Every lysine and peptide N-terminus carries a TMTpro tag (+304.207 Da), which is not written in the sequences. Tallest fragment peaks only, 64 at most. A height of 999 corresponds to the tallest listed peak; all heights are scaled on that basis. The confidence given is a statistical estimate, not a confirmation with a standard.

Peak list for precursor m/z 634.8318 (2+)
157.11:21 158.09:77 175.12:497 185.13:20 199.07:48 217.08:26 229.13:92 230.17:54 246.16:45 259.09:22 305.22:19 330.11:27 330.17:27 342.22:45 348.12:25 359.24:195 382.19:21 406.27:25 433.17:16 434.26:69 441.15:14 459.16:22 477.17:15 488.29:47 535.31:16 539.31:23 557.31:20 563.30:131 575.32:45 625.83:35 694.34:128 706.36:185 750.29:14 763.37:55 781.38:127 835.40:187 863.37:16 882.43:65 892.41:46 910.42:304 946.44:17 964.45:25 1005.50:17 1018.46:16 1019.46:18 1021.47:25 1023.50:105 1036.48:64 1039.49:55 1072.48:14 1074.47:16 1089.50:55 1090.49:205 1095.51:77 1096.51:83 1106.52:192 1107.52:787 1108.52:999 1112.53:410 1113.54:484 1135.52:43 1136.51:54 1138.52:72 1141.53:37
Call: EEMSELAR (0.99)
PTMs: only the fixed ones
Precursor mass error: +6.9 ppm
Intensity explained: 40%
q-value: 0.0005
Organism: Mus musculus
Order not shown by the fragments: none
Matched peaks:
157.11 21 y1-H2O
158.09 77 y1-NH3
175.12 497 y1
185.13 20 ?
199.07 48 ?
217.08 26 ?
229.13 92 y2-NH3
230.17 54 ?
246.16 45 y2
259.09 22 ?
305.22 19 intact tag
330.11 27 internal EMS-H2O
330.17 27 internal SEL
342.22 45 y3-NH3
348.12 25 internal EMS
359.24 195 y3
382.19 21 ?
406.27 25 a1
433.17 16 ?
434.26 69 b1
441.15 14 ?
459.16 22 ?
477.17 15 internal EMSE
488.29 47 y4
535.31 16 a2
539.31 23 ?
557.31 20 y5-H2O
563.30 131 b2
575.32 45 y5
625.83 35 precursor-H2O²⁺
694.34 128 b3
706.36 185 y6
750.29 14 ?
763.37 55 b4-H2O
781.38 127 b4
835.40 187 y7
863.37 16 ?
882.43 65 a5
892.41 46 b5-H2O
910.42 304 b5
946.44 17 ?
964.45 25 ?
1005.50 17 b6-H2O
1018.46 16 ?
1019.46 18 ?
1021.47 25 ?
1023.50 105 b6
1036.48 64 ?
1039.49 55 ?
1072.48 14 ?
1074.47 16 ?
1089.50 55 ?
1090.49 205 ?
1095.51 77 ?
1096.51 83 ?
1106.52 192 ?
1107.52 787 ?
1108.52 999 ?
1112.53 410 ?
1113.54 484 ?
1135.52 43 ?
1136.51 54 ?
1138.52 72 ?
1141.53 37 ?

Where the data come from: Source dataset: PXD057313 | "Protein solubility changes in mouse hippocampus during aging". In terms of species, the sample is from Mus musculus. Recorded for this sample: run type: fraction series; material: hippocampus; fraction: 20. Digestion: trypsin. Note that the data were acquired on Orbitrap Exploris 480 with HCD fragmentation.